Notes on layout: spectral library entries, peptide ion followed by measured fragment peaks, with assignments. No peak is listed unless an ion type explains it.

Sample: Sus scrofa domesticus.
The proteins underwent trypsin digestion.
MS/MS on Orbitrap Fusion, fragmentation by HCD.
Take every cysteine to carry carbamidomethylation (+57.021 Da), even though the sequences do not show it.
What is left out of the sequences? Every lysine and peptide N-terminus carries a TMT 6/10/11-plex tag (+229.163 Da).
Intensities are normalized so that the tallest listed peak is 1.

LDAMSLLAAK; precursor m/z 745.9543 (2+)
230.1698:1.000 [whole tag]  315.2591:0.114 [a1]  343.2537:0.136 [b1]  376.2754:0.661 [y1]  447.3125:0.161 [y2]  458.2809:0.254 [b2]
518.3491:0.141 [y3]  529.3170:0.108 [b3]  631.4327:0.103 [y4]  660.3536:0.112 [b4]  831.5439:0.073 [y6]  842.4636:0.051 [b6-18]
860.4717:0.144 [b6]  973.5551:0.121 [b7]  1033.6240:0.092 [y8]  1044.5891:0.085 [b8]  1148.6545:0.043 [y9]
Estimated confidence: very strong, 99%

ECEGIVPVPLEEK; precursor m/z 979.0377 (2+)
211.1438:0.039 [internal-PL]  230.1699:0.928 [whole tag]  331.2180:0.084 [a1]  359.2128:0.223 [b1]  376.2756:0.519 [y1]  491.2499:0.049 [a2]
505.3184:0.255 [y2]  519.2433:0.088 [b2]  620.2905:0.105 [a3]  634.3599:0.120 [y3]  648.2854:0.195 [b3]  705.3064:0.470 [b4]
747.4447:0.059 [y4]  790.3958:0.390 [a5]  800.3798:0.040 [b5-18]  818.3905:0.871 [b5]  826.4852:0.038 [y5-18]  844.4960:1.000 [y5]
889.4631:0.093 [a6]  917.4583:0.801 [b6]  943.5618:0.046 [y6]  970.0336:0.092 [prec-18^2]  1014.5093:0.062 [b7]  1040.6166:0.650 [y7]
1085.5875:0.052 [a8]  1113.5771:0.223 [b8]  1139.6838:0.132 [y8]
Estimated confidence: very strong, 99%

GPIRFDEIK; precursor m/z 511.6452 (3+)
102.0548:0.059 [imm(E)]  112.0867:0.059 [imm(R-17)]  120.0806:0.346 [imm(F)]  230.1698:1.000 [whole tag]  287.1914:0.221 [b1]  327.2183:0.120 [b4^2]
376.2754:0.770 [y1]  384.2440:0.055 [b2]  458.2668:0.414 [b6^2]  469.3335:0.111 [a3]  489.3596:0.335 [y2]  497.3287:0.169 [b3]
522.7880:0.096 [b7^2]  600.3912:0.071 [y3-18]  618.4020:0.261 [y3]  636.4027:0.205 [b4-17]  733.4287:0.159 [y4]  880.4954:0.099 [y5]
898.4976:0.094 [b6-17]
Estimated confidence: very strong, 99%

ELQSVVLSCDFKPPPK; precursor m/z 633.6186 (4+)
120.0806:0.342 [imm(F)]  230.1699:1.000 [whole tag]  285.6940:0.184 [y3^2]  334.2206:0.117 [y4^2]  359.2126:0.164 [b1]  376.2755:0.407 [y1]
472.2969:0.210 [b2]  473.3285:0.468 [y2]  505.3333:0.114 [internal-FK]  512.8496:0.070 [y5^2]  570.3810:0.455 [y3]  586.3839:0.150 [y6^2]
600.3557:0.285 [b3]  620.3593:0.131 [internal-DFK]  643.8968:0.070 [y7^2]  659.3923:0.067 [a4]  667.4335:0.822 [y4]  669.3765:0.422 [b4-18]
687.3871:0.622 [b4]  723.9116:0.075 [y8^2]  724.4135:0.080 [y8^2 13C]  758.4594:0.124 [a5]  767.4282:0.223 [y9^2]  780.3962:0.107 [internal-CDFK]
786.4555:0.555 [b5]  823.9705:0.139 [y10^2]  885.5235:0.368 [b6]
Estimated confidence: very strong, 99%

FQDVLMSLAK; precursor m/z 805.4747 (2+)
101.0709:0.044 [imm(Q)]  120.0807:0.268 [imm(F)]  230.1698:1.000 [whole tag]  349.2428:0.092 [a1]  376.2753:0.574 [y1]  377.2379:0.208 [b1]
447.3122:0.234 [y2]  560.3961:0.088 [y3]  620.3228:0.537 [b3]  647.4280:0.150 [y4]  719.3915:0.196 [b4]  778.4678:0.152 [y5]
832.4752:0.208 [b5]  891.5499:0.100 [y6]  963.5143:0.128 [b6]  990.6177:0.106 [y7]  1050.5460:0.111 [b7]  1105.6438:0.055 [y8]
Estimated confidence: very strong, 99%